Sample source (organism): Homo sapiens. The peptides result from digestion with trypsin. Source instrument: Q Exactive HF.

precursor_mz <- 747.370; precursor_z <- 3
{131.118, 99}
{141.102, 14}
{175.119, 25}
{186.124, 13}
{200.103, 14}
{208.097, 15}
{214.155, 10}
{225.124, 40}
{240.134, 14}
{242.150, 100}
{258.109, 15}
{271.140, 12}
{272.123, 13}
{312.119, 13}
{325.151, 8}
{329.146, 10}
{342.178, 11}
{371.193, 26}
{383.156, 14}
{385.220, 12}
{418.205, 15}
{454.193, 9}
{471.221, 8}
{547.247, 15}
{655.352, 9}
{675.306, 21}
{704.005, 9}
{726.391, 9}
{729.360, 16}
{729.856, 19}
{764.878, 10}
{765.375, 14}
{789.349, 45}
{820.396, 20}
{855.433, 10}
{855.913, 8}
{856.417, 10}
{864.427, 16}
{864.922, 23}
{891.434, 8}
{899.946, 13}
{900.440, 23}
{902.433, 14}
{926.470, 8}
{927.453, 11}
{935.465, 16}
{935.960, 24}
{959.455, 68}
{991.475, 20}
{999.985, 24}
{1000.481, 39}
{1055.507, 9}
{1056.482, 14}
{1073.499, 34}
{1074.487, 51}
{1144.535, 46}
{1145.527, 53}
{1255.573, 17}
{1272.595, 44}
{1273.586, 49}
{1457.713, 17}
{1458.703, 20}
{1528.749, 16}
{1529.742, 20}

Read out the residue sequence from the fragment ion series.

Precursor m/z = 747.370, charge = 3+, neutral mass = 2239.088 Da.

y ladder, starting at 19.018 for water plus a proton, read from the C-terminus:
y1 175.119: +156.101 = R
y3 418.205: +243.086 = possibly D + Q, or E + N, or G + W (order not shown)
y4 547.247: +129.042 = E
y5 675.306: +128.059 = Q
y6 789.349: +114.043 = N
y7 902.433: +113.084 = L/I
y8 959.455: +57.022 = G
y9 1073.499: +114.044 = N
y10 1144.535: +71.036 = A
y11 1272.595: +128.060 = Q
y12 1457.713: +185.118 = K(+57.02)
y13 1528.749: +71.036 = A
Intact peptide (MH+) less the final y ion: 711.35 = a gap, not read here

b fragments, read from the N-terminus, starting with one proton (1.007):
b2 242.150: +241.143 = possibly L/I + Q (order not shown)
b3 371.193: +129.043 = E

The complement of y 1528.749 lies 341.16 from b 371.193: a gap, not read here

Result: {241.143}E{341.16}AK(cam)QANGLNQE{243.086}R, incomplete where a mass is shown. Mass does not tell L from I, so L stands for either.

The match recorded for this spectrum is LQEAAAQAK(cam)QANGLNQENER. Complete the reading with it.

241.143 = LQ (calculated 241.143)
341.16 = AAAQ (calculated 341.170)
243.086 = NE (calculated 243.086)
Peptide mass: 2239.094 Da (calculated).

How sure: 0.90
What each peak is:
ion	m/z
y1	175.12
y3	418.21
y4	547.25
y5	675.31
y6	789.35
y7	902.43
y8	959.46
y9	1073.50
y10	1144.54
y11	1272.60
y12	1457.71
y12^2	729.36
y13	1528.75
y13^2	764.88
y15^2	864.43
y16^2	899.95
y17^2	935.47
y18^2	999.99
b2	242.15
b3	371.19
b14^2	726.39
y9-NH3	1056.48
y11-NH3	1255.57
y14-NH3^2	820.40
y15-NH3^2	855.91
y16-NH3^2	891.43
y18-NH3^2	991.48
b2-NH3	225.12
a2	214.16
int AQ	200.10
int QE	258.11
int AAQ	271.14
int EAA	272.12
int QEA	329.15
int AAAQ	342.18
int QAK(cam)	385.22
y12^2 iso1	729.86
y13^2 iso1	765.38
y15-NH3^2 iso1	856.42
y15^2 iso1	864.92
y16^2 iso1	900.44
y17^2 iso1	935.96
y18^2 iso1	1000.48
y13 iso1	1529.74